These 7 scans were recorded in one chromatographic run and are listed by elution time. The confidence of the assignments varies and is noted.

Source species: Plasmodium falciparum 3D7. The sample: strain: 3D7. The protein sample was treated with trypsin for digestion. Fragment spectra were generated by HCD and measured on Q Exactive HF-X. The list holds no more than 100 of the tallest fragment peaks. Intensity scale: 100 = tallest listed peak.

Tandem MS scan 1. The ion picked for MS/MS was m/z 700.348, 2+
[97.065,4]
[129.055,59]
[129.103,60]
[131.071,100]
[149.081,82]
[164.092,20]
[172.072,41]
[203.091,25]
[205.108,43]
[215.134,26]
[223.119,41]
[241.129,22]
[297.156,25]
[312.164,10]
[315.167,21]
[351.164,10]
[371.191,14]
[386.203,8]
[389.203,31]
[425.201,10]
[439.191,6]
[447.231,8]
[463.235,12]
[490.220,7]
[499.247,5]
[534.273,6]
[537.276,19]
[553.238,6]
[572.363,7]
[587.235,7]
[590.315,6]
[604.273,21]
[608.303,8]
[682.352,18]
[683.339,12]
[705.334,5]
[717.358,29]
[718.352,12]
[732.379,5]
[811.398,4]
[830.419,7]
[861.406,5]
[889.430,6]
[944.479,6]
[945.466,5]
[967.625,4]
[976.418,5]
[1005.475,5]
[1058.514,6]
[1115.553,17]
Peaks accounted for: y4 490.220, y5 +N 604.273, y6 +L 717.358, y8 +NI 944.479, y9 +N 1058.514, y10 +G 1115.553, b2 +GN 172.072, b7 683.339, y1-18 129.103, y5-17 587.235, b5-17 439.191, b6-17 553.238
Rank 1: GNLGNNILNNNN[+0.9840]K
How sure: 40%
Runners-up: GNLGNNILNN[+0.9840]NNK [35%]; GNLGNNILNNN[+0.9840]NK [20%]
Organism: Plasmodium falciparum
Precursor neutral mass: 1398.681 Da

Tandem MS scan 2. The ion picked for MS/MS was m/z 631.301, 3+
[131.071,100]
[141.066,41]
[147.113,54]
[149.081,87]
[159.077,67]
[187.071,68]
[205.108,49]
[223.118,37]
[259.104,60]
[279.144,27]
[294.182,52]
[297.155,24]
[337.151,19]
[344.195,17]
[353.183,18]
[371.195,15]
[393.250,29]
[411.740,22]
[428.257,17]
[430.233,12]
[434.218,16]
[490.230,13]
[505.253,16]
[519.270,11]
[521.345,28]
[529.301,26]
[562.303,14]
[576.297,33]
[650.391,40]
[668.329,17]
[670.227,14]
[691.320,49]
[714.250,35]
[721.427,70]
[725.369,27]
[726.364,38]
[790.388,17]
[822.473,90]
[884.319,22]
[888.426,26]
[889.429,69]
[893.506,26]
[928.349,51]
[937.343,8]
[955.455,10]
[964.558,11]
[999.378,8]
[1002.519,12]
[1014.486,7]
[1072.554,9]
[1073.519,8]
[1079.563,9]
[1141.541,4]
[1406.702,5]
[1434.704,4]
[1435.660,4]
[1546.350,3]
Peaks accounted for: y1 +K 147.113, y2 +F 294.182, y3 +V 393.250, y4 +K 521.345, y5 +E 650.391, y6 +A 721.427, y7 +T 822.473, y7^2 411.740, y8 +A 893.506, y9 +A 964.558, y10 +D 1079.563, b2 +GE 187.071, b7 714.250, b9 +VD 928.349, b10 +A 999.378, a2 159.077, internal TAEK 430.233
Rank 1: GETTTEAVDAATAEKVFK with an aluminium ion in place of three protons (+23.958 Da); the site is not settled
How sure: 90%
Organism: Streptococcus sp.
Precursor neutral mass: 1890.881 Da

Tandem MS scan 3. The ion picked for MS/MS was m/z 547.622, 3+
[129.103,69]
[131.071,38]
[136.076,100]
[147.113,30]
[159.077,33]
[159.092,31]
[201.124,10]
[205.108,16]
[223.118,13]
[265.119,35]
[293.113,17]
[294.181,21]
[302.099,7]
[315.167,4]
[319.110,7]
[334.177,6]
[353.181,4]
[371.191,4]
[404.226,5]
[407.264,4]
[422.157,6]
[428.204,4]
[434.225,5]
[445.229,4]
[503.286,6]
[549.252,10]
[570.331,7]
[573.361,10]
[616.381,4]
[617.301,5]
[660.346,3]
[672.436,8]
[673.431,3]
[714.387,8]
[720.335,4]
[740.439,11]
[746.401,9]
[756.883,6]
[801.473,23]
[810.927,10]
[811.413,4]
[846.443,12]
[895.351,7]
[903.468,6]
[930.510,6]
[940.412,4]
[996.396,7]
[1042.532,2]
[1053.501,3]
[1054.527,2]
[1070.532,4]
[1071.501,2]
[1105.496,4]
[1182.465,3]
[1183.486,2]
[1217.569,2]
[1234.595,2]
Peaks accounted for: y1 +K 147.113, y2 +F 294.181, y3 +I 407.264, y4 +Y 570.331, y6 +GL 740.439, b9 1070.532, b10^2 +Y 617.301, y1-18 129.103, b6-17 720.335, b8-17 940.412, b9-17 1053.501, a9 1042.532, internal YGL 334.177, imm(Y) 136.076
Rank 1: KSRYDSYGLYIFK picked at isotope +1
How sure: 90%
Formula: C78H114N18O21
Intensity explained: 40%
Cleavages seen: 5 of 12
Organism: Plasmodium falciparum
Precursor neutral mass: 1639.844 Da (M+1 peak)
Order not fixed by the main ion series: K1-Y7, G8-L9

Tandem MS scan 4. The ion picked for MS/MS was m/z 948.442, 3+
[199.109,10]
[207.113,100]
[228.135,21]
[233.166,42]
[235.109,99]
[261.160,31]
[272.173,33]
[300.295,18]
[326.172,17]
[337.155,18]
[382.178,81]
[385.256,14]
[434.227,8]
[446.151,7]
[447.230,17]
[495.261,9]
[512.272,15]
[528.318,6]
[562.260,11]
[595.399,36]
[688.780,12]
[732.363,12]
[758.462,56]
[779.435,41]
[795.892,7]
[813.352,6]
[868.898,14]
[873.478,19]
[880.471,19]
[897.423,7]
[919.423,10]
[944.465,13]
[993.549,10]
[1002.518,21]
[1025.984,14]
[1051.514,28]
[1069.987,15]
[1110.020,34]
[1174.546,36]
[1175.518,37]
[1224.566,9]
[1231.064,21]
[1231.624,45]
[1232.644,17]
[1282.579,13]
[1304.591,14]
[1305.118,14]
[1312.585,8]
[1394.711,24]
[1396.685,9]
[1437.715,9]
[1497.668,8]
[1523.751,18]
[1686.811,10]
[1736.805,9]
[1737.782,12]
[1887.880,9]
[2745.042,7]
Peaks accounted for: y2 +PR 272.173, y3 +L 385.256, y5 +PL 595.399, y6 +Y 758.462, y7 +D 873.478, y8 +E 1002.518, y11 +YTK 1394.711, y12 +E 1523.751, y13 +Y 1686.811, y15 +NS 1887.880, y15^2 944.465, y18^2 +SDE 1110.020, y19^2 +E 1174.546, y20^2 +L 1231.064, y21^2 +F 1304.591, b2 +SF 235.109, b3 +F 382.178, b4 +L 495.261, a2 207.113, internal FL-28 233.166, internal FL 261.160, internal SDEN 446.151
Rank 1: SFFLESDENSYEYTKEDYPLLPR picked at isotope +1
How sure: 99%
Formula: C130H184N28O44
Intensity explained: 58%
Cleavages seen: 14 of 22
Organism: Plasmodium falciparum
Precursor neutral mass: 2842.304 Da (M+1 peak)
Order not fixed by the main ion series: S1-F2, S6-E8, N9-S10, Y13-K15, P19-L20, P22-R23

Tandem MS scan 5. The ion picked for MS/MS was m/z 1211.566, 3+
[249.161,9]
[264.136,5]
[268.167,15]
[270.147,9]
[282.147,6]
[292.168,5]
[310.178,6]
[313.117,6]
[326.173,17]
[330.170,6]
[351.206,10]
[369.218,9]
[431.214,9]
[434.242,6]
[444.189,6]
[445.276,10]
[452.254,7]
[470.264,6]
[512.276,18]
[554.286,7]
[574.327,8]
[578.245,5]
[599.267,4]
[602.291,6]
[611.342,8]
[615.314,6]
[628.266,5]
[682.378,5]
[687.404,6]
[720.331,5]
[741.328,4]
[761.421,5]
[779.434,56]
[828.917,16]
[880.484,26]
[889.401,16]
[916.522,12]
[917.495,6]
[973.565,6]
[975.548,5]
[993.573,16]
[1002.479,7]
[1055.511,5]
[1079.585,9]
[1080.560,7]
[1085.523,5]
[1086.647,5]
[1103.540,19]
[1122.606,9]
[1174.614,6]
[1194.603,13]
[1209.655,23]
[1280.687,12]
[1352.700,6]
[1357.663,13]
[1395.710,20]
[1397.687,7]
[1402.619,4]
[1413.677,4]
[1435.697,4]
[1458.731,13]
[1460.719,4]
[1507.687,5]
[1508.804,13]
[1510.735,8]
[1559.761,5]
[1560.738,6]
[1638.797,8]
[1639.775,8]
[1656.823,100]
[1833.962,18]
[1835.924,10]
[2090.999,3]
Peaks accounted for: y4 445.276, y5 +E 574.327, y6 +I 687.404, y8 +TQ 916.522, y9 +Y 1079.585, y10 +D 1194.603, y11 +Y 1357.663, y12 +T 1458.731, y13 +T 1559.761, y14 +P 1656.823, y14^2 828.917, y14-18 1638.797, y14-17 1639.775, a2 249.161, internal GIP 268.167, internal GIPT 369.218
Rank 1: YIDGNTYDSNIYSANNGIPTTYDYTQIEGQLK picked at isotope +1
How sure: 85%
Runners-up: other [15%]
Formula: C160H235N39O58
Intensity explained: 33%
Cleavages seen: 10 of 31
Organism: Plasmodium falciparum
Precursor neutral mass: 3631.676 Da (M+1 peak)
Order not fixed by the main ion series: Y1-I18, T25-Q26, G29-K32

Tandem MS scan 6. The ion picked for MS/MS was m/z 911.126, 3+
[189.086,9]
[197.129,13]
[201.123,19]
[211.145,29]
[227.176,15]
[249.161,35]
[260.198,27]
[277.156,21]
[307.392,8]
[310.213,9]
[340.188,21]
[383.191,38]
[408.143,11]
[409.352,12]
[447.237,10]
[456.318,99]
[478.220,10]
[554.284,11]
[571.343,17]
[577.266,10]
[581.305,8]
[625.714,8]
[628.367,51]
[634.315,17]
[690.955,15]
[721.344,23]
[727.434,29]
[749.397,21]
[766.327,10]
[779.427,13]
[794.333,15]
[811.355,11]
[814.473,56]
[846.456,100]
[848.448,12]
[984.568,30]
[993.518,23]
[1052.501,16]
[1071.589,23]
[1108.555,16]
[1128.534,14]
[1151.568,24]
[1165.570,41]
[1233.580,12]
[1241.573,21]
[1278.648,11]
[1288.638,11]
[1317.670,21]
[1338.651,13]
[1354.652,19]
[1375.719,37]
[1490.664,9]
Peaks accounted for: y6 749.397, y7 +P 846.456, y8 +F 993.518, y9 +D 1108.555, y10 +G 1165.570, y11 +L 1278.648, y12 +P 1375.719, b2 +IY 277.156, b5 +EEV 634.315, b6 +S 721.344, b10 1241.573, b11 +L 1354.652, a2 249.161, internal PLGD 383.191
Rank 1: IYEEVSKDYNLPLGDFPPVQFMK picked at isotope +2
How sure: 99%
Formula: C128H189N27O37S
Intensity explained: 37%
Cleavages seen: 11 of 22
Organism: Plasmodium falciparum
Precursor neutral mass: 2730.356 Da (M+2 peak)
Order not fixed by the main ion series: I1-Y2, E3-V5, K7-N10, P18-K23

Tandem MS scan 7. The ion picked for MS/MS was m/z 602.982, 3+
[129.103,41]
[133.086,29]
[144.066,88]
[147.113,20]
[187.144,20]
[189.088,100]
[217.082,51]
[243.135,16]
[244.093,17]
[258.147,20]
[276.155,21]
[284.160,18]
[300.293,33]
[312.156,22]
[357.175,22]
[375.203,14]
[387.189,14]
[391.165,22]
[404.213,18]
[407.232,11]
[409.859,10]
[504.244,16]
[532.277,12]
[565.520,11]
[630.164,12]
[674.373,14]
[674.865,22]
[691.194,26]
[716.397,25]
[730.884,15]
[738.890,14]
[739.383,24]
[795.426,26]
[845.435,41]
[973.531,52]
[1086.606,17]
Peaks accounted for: y1 +K 147.113, y2 +E 276.155, y3 +Q 404.213, y4 +Q 532.277, y6 +LA 716.397, y7 +E 845.435, y8 +K 973.531, y9 +L 1086.606, y11^2 +NF 674.373, y12^2 +E 738.890, y13^2 +L 795.426, b2 +DT 217.082, y1-18 129.103, y2-18 258.147, y3-17 387.189, b3-18 312.156, a2 189.088, internal LE 243.135, internal EN 244.093, internal LEN 357.175, internal NFL 375.203, internal LENF 504.244
Rank 1: DTLENFLKELAQQEK picked at isotope +1
How sure: 99%
Formula: C79H128N20O28
Intensity explained: 63%
Cleavages seen: 11 of 14
Organism: Plasmodium falciparum
Precursor neutral mass: 1805.924 Da (M+1 peak)
Order not fixed by the main ion series: D1-T2, N5-F6, L10-A11